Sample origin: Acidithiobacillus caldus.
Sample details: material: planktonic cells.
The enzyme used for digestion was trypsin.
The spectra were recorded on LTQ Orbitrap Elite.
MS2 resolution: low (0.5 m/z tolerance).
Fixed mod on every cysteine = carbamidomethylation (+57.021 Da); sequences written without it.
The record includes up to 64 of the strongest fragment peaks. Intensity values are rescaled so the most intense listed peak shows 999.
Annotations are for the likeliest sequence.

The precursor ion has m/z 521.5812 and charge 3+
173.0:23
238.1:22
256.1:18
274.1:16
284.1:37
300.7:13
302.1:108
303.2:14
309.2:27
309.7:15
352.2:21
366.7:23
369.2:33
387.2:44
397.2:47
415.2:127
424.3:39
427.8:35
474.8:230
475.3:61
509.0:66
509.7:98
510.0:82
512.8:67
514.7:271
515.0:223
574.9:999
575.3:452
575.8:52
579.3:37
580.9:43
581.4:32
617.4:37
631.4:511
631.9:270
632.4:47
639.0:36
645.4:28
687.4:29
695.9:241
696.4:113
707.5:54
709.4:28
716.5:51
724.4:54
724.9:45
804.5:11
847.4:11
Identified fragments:
617.4	y(5)
366.7	y(6)^2+ +D
847.4	y(7) +D
424.3	y(7)^2+
474.8	y(8)^2+ +T
574.9	y(10)^2+ +TV
631.4	y(11)^2+ +I
695.9	y(12)^2+ +E
724.4	y(13)^2+ +G
173.0	b(2) +N[Deamidated]G
302.1	b(3) +E
716.5	b(7)
284.1	b(3)-H2O
397.2	b(4)-H2O
Peptide call: N[Deamidated]GEITVTDDQGREK
Match probability: 98%
Could also be: none in contention
Theoretical neutral mass: 1561.7220 Da
Explained intensity: 49%
Bonds covered: 8 of 13
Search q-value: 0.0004
Measured neutral mass: 1561.722 Da
Order taken from the database: T5-V6, Q10-K14